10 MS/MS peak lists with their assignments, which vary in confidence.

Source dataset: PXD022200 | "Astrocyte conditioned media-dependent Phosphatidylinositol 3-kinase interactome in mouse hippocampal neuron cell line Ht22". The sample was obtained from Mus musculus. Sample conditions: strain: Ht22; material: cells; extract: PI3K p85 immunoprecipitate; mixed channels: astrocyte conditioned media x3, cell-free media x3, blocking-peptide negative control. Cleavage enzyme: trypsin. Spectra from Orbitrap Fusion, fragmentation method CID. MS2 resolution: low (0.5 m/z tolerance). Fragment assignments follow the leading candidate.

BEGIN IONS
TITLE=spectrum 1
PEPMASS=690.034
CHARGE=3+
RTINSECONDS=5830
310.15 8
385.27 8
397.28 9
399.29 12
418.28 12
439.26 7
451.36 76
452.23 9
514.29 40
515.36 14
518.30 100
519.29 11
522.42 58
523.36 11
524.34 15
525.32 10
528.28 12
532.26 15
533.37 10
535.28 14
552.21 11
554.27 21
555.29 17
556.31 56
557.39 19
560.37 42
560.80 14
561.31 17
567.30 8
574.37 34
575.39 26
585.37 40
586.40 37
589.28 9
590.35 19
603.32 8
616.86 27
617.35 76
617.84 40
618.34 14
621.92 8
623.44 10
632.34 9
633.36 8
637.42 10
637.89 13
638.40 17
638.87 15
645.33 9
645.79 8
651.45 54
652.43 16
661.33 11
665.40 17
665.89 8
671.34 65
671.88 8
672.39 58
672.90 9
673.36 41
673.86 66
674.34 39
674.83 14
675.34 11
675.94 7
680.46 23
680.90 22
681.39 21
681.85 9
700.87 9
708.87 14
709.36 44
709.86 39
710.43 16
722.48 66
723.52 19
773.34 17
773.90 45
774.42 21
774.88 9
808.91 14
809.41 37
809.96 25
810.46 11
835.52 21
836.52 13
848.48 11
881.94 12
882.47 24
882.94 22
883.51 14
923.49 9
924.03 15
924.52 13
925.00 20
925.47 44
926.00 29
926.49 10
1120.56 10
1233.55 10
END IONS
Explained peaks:
451.36,y1 +K(+304.21)
522.42,y2 +A
651.45,y3 +E
722.48,y4 +A
835.52,y5 +L
567.30,y8++ +ANL
535.28,b2 +(+304.21)-DD
632.34,b3 +P
848.48,b5 +SQ(+0.98)
1120.56,b8 +SAN
560.80,b8++
1233.55,b9 +L
617.35,b9++
673.86,b10++ +L
709.36,b11++ +A
773.90,b12++ +E
809.41,b13++ +A
452.23,y1 isotope
523.36,y2 isotope
652.43,y3 isotope
723.52,y4 isotope
836.52,y5 isotope
Top candidate: (+304.21)-DDPSQ(+0.98)SANLLAEAK(+304.21) - leaning, 75%; (+304.21)-DDPSQSAN(+0.98)LLAEAK(+304.21) - doubtful, 20%
Positional isomers that this scan does not fully resolve.
Neutral mass: 2067.080 Da

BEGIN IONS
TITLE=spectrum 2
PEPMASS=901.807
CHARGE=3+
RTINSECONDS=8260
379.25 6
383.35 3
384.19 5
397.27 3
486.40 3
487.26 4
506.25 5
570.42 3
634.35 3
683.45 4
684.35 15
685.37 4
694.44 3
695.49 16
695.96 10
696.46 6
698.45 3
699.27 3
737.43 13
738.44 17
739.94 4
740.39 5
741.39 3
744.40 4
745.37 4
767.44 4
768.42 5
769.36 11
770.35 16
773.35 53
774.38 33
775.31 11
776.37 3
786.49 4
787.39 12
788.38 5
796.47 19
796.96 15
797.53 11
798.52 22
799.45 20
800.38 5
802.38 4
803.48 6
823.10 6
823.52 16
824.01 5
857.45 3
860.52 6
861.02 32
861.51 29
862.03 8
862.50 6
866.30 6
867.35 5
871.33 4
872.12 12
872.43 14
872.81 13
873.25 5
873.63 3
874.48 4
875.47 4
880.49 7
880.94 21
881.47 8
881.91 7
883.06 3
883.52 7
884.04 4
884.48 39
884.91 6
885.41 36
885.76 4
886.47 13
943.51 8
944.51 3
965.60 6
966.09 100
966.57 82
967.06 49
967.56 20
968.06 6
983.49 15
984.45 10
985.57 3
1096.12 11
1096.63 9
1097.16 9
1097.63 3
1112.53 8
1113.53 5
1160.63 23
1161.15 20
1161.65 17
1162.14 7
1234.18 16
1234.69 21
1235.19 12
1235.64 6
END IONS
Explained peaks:
384.19,y3 +FM(+15.99)A
773.35,y6 +PYE
983.49,y8 +PI
1112.53,y9 +E
796.47,b9++
861.02,b10++ +E
966.09,b12++ +PI
1096.12,b14++ +PY
1160.63,b15++ +E
1234.18,b16++ +F
774.38,y6 isotope
984.45,y8 isotope
1113.53,y9 isotope
Top candidate: (+304.21)-TN(+0.98)GK(+304.21)EPELLEPIPYEFM(+15.99)A - fairly confident, 90%
Modified residues: an iTRAQ 8-plex tag on the N-terminus, deamidation on N2, an iTRAQ 8-plex tag on K4 and oxidation on M17
Chemical formula: C109[13C]14H191N25[15N]2O38S
Neutral mass: 2702.399 Da

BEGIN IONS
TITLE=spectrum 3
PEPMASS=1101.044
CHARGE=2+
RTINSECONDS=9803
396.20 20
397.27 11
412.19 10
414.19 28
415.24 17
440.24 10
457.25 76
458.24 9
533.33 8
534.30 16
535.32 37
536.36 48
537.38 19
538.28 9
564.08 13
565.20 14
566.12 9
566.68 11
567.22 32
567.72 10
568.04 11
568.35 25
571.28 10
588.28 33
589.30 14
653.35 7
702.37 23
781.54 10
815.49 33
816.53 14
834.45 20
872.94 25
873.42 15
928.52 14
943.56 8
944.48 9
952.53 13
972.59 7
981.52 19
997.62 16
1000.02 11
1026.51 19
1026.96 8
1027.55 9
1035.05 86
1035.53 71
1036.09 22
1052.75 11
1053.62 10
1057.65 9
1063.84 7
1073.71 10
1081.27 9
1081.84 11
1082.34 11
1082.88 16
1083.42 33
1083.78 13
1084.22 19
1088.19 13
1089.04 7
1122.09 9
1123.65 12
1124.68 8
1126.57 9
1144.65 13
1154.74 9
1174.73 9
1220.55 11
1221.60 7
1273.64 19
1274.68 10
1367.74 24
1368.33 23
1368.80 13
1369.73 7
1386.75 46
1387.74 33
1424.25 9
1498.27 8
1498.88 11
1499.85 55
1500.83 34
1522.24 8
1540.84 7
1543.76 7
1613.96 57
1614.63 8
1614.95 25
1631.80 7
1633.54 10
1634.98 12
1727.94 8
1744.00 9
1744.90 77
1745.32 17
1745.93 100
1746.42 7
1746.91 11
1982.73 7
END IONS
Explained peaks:
457.25,y4
588.28,y5 +M
702.37,y6 +N
815.49,y7 +L
928.52,y8 +I
1057.65,y9 +E
1220.55,y10 +Y
1367.74,y11 +F
834.45,b5
981.52,b6 +F
1144.65,b7 +Y
1273.64,b8 +E
1386.75,b9 +I
1499.85,b10 +L
1613.96,b11 +N
1744.90,b12 +M
440.24,y4-NH3
571.28,y5-NH3
1126.57,b7-H2O
1727.94,b12-NH3
458.24,y4 isotope
589.30,y5 isotope
1221.60,y10 isotope
1274.68,b8 isotope
1387.74,b9 isotope
1500.83,b10 isotope
Top candidate: (+304.21)-DQQSAFYEILNMPNLN - confident, 99%
Modified residues: an iTRAQ 8-plex tag on the N-terminus
Chemical formula: C90[13C]7H149N24[15N]O31S
Neutral mass: 2200.073 Da

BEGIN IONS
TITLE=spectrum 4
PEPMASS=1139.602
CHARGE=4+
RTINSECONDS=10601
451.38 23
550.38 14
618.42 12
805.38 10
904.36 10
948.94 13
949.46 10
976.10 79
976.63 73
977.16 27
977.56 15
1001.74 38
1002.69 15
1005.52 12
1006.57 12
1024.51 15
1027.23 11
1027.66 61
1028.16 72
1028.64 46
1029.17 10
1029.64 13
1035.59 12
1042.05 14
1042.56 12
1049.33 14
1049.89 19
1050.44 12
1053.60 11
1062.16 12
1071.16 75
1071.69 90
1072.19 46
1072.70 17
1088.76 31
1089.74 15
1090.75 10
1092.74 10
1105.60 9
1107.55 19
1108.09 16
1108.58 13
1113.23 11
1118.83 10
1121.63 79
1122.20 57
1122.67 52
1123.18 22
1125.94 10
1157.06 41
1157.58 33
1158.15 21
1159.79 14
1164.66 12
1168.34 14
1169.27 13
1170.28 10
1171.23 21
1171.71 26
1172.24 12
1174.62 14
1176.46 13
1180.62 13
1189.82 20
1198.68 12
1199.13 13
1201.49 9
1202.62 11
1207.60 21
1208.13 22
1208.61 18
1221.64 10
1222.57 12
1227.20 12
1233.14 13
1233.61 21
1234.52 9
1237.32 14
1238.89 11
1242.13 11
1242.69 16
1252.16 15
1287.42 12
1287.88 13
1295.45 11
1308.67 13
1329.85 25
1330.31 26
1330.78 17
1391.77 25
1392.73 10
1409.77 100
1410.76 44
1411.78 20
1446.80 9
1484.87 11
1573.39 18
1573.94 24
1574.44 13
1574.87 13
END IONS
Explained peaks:
451.38,y1 +K(+304.21)
550.38,y2 +V
1001.74,y6
1088.76,y7 +S
1159.79,y8 +A
1287.88,y9 +Q
1027.66,y16++
1071.16,y17++ +S
1121.63,y18++ +T
1171.23,y19++ +V
1329.85,y22++ +GEM
1573.39,y27++
618.42,b3 +(+304.21)-SLL
1221.64,b9
1308.67,b10 +S
1409.77,b11 +T
1157.06,b20++
1207.60,b21++ +T
1391.77,b11-H2O
1107.55,b8 or b19++
1002.69,y6 isotope
1089.74,y7 isotope
1392.73,b11-H2O isotope
1410.76,b11 isotope
Top candidate: (+304.21)-SLLSTGDENSTPGDAFGEMVTSPLTQLTLQASPLQIVK(+304.21) via the M+1 peak - leaning, 70%; (+304.21)-SLLSTGDENSTPGDAFGEMVTSPLTQ(+0.98)LTLQASPLQIVK(+304.21) - doubtful, 10%; none of these - doubtful, 20%
The 1 Da shift has two readings: isotope or deamidation.
Neutral mass: 4554.379 Da (M+1 peak)

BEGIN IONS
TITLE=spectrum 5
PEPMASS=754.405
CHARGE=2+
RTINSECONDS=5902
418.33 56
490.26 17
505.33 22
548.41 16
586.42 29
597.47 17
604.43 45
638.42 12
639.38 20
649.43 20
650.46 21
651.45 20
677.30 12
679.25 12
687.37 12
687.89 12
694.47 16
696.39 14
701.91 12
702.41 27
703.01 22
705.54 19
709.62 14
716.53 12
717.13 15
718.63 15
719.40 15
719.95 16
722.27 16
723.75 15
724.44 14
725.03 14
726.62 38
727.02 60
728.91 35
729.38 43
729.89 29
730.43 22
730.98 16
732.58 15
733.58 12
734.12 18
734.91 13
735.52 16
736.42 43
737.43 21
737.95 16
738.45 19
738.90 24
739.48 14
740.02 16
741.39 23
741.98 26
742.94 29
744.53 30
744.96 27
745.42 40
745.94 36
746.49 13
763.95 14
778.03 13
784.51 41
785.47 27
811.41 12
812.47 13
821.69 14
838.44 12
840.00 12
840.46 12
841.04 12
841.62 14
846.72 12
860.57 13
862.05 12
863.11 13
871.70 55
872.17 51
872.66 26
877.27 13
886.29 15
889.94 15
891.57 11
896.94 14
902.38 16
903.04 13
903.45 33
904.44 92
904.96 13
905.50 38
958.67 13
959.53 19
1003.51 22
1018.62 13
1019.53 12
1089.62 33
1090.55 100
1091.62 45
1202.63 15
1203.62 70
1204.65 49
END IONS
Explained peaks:
490.26,y3 +WQ(+0.98)R
904.44,y7
1003.51,y8 +V
1090.55,y9 +S
418.33,b1 +(+304.21)-L
505.33,b2 +S
604.43,b3 +V
1018.62,b7
586.42,b3-H2O
784.51,b5-H2O
745.42,precursor-H2O++
1091.62,y9 isotope
Top candidate: (+304.21)-LSVPTSEWQ(+0.98)R - confident, 98%
Modified residues: an iTRAQ 8-plex tag on the N-terminus and deamidation on Q9
Chemical formula: C60[13C]7H106N17[15N]O21
Neutral mass: 1506.795 Da

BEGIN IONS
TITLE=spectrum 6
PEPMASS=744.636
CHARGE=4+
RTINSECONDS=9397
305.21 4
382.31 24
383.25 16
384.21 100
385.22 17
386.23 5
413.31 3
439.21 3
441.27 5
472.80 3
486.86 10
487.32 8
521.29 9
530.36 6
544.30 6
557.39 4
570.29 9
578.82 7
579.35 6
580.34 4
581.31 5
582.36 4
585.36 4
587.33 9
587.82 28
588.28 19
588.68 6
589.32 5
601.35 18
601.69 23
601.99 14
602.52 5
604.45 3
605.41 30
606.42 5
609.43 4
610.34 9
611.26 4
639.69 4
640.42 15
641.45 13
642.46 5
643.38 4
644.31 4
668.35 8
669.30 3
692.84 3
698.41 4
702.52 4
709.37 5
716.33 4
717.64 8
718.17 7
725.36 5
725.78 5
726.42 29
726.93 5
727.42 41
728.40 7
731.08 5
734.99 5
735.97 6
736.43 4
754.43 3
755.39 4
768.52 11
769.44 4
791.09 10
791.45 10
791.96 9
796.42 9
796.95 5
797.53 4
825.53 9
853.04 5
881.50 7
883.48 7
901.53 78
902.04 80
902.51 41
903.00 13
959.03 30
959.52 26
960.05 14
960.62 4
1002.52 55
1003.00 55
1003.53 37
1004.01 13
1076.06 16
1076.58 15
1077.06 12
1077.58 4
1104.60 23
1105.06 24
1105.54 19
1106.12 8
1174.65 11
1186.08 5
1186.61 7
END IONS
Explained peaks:
796.42,y13++
853.04,y14++ +L
901.53,y15++ +P
601.69,y15+++
959.03,y16++ +D
1002.52,y17++ +S
1076.06,y18++ +F
1104.60,y19++ +G
791.45,y20+++ +Y
605.41,b3 +DGK(+304.21)
768.52,b4 +Y
825.53,b5 +G
486.86,b6++ +F
1174.65,b8 +SD
587.82,b8++
587.33,b3-H2O
606.42,b3 isotope
769.44,b4 isotope
Top candidate: DGK(+304.21)YGFSDPLTFNSVVELINHYR - confident, 99%
Modified residues: an iTRAQ 8-plex tag on K3
Chemical formula: C129[13C]7H203N34[15N]O40
Neutral mass: 2974.515 Da

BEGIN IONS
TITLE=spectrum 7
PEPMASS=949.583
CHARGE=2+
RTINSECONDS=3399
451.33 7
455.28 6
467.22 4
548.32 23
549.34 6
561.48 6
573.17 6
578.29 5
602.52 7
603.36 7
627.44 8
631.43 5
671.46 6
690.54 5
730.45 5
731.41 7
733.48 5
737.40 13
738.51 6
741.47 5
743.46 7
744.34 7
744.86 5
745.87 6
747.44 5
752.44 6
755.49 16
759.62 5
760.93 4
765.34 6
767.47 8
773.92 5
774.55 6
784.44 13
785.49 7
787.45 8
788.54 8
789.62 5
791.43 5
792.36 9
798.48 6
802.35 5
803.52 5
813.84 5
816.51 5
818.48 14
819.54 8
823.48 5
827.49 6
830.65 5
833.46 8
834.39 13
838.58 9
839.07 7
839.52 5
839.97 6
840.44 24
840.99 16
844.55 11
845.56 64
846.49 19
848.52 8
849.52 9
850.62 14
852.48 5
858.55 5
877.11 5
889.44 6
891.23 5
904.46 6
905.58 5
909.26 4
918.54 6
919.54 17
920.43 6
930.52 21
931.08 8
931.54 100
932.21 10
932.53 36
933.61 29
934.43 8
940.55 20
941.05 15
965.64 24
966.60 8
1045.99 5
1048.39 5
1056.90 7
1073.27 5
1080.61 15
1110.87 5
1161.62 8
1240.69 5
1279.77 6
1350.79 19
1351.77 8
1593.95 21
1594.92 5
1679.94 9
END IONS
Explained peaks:
451.33,y1 +K(+304.21)
548.32,y2 +P
747.44,y4 +QA
818.48,y5 +A
467.22,y6++ +D
1161.62,y8 +LN(+0.98)
737.40,b1 +(+304.21)-K(+304.21)
850.62,b2 +L
965.64,b3 +N(+0.98)
1080.61,b4 +D
1279.77,b6 +AQ
1350.79,b7 +A
730.45,y4-NH3
940.55,precursor-H2O++
549.34,y2 isotope
738.51,b1 isotope
819.54,y5 isotope
966.60,b3 isotope
1351.77,b7 isotope
Top candidate: (+304.21)-K(+304.21)LN(+0.98)DAQAPK(+304.21) - confident, 99%
Modified residues: an iTRAQ 8-plex tag on the N-terminus, an iTRAQ 8-plex tag on K1, deamidation on N3 and an iTRAQ 8-plex tag on K9
Chemical formula: C63[13C]21H144N21[15N]3O24
Neutral mass: 1897.151 Da

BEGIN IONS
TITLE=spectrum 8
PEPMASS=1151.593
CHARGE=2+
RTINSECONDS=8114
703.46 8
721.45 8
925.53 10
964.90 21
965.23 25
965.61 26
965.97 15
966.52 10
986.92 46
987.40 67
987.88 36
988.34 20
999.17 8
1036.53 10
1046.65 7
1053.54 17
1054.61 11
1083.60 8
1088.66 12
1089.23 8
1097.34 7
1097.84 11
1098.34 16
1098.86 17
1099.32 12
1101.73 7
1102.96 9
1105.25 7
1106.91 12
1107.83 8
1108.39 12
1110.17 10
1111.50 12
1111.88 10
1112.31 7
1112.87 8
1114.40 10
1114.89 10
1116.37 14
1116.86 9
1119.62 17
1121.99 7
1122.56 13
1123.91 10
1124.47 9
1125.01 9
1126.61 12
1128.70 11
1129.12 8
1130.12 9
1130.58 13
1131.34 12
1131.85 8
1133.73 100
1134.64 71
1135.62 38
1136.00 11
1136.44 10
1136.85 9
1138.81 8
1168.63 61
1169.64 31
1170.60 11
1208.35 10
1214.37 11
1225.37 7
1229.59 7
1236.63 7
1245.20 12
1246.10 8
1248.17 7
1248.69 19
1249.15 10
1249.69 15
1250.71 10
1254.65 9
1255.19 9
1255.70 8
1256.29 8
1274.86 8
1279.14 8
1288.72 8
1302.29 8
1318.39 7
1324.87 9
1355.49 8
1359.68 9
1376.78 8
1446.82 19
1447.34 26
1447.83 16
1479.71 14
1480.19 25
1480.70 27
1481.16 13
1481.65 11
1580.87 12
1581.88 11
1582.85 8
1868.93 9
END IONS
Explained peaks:
1133.73,y10
1248.69,y11 +N(+0.98)
1376.78,y12 +Q
1580.87,y14 +GF
721.45,b4
925.53,b6 +GF
1053.54,b7 +Q
1168.63,b8 +N(+0.98)
1359.68,y12-NH3
703.46,b4-H2O
1036.53,b7-NH3
1054.61,b7 isotope
1134.64,y10 isotope
1169.64,b8 isotope
1581.88,y14 isotope
Top candidate: (+304.21)-ETSVGFQN(+0.98)GLNYIAIDVR via the M+1 peak - doubtful, 30%; (+304.21)-ETSVGFQN(+0.98)GLN(+0.98)YIAIDVR - doubtful, 20%; none of these - tentative, 50%
The 1 Da shift has two readings: isotope or deamidation.
Neutral mass: 2301.171 Da (M+1 peak)

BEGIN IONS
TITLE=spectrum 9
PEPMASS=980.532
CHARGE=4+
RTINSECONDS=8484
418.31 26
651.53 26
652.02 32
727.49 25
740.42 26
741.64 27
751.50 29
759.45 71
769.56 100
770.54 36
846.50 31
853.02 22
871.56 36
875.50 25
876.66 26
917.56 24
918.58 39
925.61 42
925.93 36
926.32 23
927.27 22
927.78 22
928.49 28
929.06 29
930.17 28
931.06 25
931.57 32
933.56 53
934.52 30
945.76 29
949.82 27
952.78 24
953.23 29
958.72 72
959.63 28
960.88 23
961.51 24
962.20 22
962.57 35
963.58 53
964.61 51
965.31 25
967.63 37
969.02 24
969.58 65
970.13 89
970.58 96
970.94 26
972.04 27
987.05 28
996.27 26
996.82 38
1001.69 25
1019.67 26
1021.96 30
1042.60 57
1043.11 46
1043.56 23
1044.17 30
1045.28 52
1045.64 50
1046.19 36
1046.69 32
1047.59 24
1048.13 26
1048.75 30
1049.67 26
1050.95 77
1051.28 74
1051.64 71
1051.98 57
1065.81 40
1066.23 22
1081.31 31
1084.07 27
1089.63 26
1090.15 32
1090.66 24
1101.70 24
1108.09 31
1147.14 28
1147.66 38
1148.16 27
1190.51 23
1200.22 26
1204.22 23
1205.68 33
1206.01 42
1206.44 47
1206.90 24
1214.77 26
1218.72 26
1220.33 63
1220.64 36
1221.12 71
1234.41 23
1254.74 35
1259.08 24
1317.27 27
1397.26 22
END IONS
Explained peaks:
759.45,y7
846.50,y8 +S
933.56,y9 +S
1089.63,y17++
1147.14,y18++ +D
1051.28,y26+++
418.31,b1 +(+304.21)-I
769.56,b4 +ITH
871.56,b13++
928.49,b14++ +N
1042.60,b16++ +DI
1108.09,b17++ +M
1221.12,b19++ +LI
1220.33,b28+++
751.50,b4-H2O
770.54,b4 isotope
934.52,y9 isotope
Top candidate: (+304.21)-IITHPNFNGNTLDNDIMLIK(+304.21)LSSPATLN(+0.98)SR - leaning, 75%; none of these - doubtful, 25%
Neutral mass: 3918.099 Da

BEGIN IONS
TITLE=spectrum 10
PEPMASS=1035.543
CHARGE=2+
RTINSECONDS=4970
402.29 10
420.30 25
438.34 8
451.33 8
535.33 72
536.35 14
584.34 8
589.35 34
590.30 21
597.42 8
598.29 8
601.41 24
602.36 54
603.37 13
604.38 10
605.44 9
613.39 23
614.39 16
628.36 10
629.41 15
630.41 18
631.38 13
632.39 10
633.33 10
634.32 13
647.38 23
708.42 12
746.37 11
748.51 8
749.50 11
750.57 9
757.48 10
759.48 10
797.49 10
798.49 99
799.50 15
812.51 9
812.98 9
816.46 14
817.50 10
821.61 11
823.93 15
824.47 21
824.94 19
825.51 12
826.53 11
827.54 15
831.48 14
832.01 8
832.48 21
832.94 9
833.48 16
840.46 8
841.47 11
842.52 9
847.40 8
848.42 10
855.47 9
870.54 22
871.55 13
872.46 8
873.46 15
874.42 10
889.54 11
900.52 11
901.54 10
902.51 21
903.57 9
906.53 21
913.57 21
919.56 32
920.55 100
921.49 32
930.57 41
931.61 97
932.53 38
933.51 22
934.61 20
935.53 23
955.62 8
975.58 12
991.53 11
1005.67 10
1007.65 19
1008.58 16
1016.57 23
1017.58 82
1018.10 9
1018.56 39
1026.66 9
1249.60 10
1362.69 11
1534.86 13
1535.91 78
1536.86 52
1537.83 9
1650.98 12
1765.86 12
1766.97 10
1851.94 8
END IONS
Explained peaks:
451.33,y1 +K(+304.21)
708.42,y4 +GEA
821.61,y5 +L
920.55,y6 +V
1535.91,y12
1650.98,y13 +D
420.30,b1 +(+304.21)-D
535.33,b2 +D
632.39,b3 +P
848.42,b5 +SQ(+0.98)
935.53,b6 +S
1249.60,b9 +TNV
1362.69,b10 +L
831.48,b5-NH3
1026.66,precursor-H2O++
536.35,b2 isotope
921.49,y6 isotope
1536.86,y12 isotope
Top candidate: (+304.21)-DDPSQ(+0.98)STNVLGEAK(+304.21) - leaning, 75%; (+304.21)-DDPSQSTN(+0.98)VLGEAK(+304.21) - doubtful, 20%
Positional isomers that this scan does not fully resolve.
Neutral mass: 2069.071 Da